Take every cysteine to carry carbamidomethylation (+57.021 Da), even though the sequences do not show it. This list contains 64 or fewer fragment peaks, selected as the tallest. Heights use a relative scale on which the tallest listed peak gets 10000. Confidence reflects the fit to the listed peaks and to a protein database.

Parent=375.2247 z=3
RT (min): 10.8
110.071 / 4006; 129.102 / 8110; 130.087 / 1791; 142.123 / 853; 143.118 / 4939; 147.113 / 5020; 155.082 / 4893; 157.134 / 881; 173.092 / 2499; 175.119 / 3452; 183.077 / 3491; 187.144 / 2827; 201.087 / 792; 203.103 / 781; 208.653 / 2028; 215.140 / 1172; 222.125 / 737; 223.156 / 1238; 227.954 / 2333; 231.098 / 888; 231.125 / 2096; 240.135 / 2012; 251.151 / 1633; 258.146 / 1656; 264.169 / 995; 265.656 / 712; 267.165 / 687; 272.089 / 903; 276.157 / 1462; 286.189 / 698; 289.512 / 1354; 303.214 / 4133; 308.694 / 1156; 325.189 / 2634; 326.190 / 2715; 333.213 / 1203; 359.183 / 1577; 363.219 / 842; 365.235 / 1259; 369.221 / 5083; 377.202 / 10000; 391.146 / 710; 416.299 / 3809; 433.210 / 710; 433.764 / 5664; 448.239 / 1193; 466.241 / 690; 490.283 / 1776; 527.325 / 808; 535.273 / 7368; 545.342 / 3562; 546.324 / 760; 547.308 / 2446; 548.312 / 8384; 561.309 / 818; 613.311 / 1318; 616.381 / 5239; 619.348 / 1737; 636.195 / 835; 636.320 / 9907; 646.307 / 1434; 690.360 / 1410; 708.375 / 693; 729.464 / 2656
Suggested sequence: EKHLAEIKR (75%); EKHLAELKR (25%)
Assigned peaks, taking the likeliest candidate:
imm H 110.071
y1+ 175.119
y3++ 208.653
b2-H2O+ 240.135
b2+ 258.146
y4-H2O++ 264.169
y2-NH3+ 286.189
y7+++ 289.512
y2+ 303.214
y5++ 308.694
y6++ 365.235
parent-H2O+++ 369.221
y3+ 416.299
y7++ 433.764
b4-H2O+ 490.283
y4+ 545.342
y5+ 616.381
b6-H2O+ 690.360
b6+ 708.375
y6+ 729.464

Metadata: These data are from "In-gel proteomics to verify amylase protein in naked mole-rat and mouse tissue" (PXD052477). The study covers Mus musculus and Heterocephalus glaber. The sample: extract: in-gel tryptic digest. Protease: trypsin. Instrument: Orbitrap Exploris 480, HCD.